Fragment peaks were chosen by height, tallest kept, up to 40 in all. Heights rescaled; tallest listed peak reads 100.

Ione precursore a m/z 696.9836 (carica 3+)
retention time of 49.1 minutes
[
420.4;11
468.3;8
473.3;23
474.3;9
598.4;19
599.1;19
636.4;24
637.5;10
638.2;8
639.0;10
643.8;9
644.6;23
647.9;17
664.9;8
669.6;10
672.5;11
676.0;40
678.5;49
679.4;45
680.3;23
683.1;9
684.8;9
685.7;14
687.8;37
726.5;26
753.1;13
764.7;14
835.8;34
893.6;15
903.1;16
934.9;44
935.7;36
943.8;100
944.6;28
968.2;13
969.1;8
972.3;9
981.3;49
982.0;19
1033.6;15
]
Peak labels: none made
Leading candidate: unidentified
Measured neutral mass: 2087.929 Da

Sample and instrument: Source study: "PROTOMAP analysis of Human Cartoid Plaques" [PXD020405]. The sample derives from Homo sapiens. Sample details: material: carotid atherosclerotic plaque tissue; clinical group: carotid atherosclerosis; method: SDS-PAGE in-gel tryptic digest, label-free LC-MS/MS; fraction: gel band 4. Proteins were proteolysed with trypsin. Dissociation method: CID. Fragment m/z values are accurate only to about 0.5.